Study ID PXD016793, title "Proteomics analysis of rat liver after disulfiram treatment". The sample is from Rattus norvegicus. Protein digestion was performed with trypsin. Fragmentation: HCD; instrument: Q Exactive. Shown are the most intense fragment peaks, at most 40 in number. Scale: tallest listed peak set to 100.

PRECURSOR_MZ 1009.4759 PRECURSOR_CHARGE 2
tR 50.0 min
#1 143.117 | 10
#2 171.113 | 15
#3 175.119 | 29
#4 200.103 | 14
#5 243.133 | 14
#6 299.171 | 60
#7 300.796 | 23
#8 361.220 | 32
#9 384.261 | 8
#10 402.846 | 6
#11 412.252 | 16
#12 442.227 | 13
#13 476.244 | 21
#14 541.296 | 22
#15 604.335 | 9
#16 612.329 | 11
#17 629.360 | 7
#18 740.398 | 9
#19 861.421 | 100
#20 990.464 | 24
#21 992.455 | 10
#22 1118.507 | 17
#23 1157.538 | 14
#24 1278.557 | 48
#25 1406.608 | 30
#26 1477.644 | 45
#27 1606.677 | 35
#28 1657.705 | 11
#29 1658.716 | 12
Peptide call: VAQLEAQC[Carbamidomethyl]QEPC[Carbamidomethyl]KDSVR (99%)
Calculated mass: 2016.9357 Da
Explained intensity: 93%
Cleavages seen: 13 of 16
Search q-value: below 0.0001
Species: Rattus norvegicus
Observed mass: 2016.937 Da
Order not fixed by the main ion series: V1-A2, P11-C12, S15-V16
Labelled peaks: y7 at 861.421, b3 at 299.171, y10 at 1278.557, y12 at 1477.644, y13 at 1606.677, y3 at 361.220, y11 at 1406.608, y1 at 175.119, y8 at 990.464, b5 at 541.296, y4 at 476.244, y9 at 1118.507, b4 at 412.252, b2 at 171.113, b10 at 1157.538, internal LE at 243.133, internal AQ at 200.103, internal AQLE at 442.227, b14 iso1 at 1658.716, b6 at 612.329, b14 at 1657.705, a2 at 143.117, b7 at 740.398, y5 at 604.335, a4 at 384.261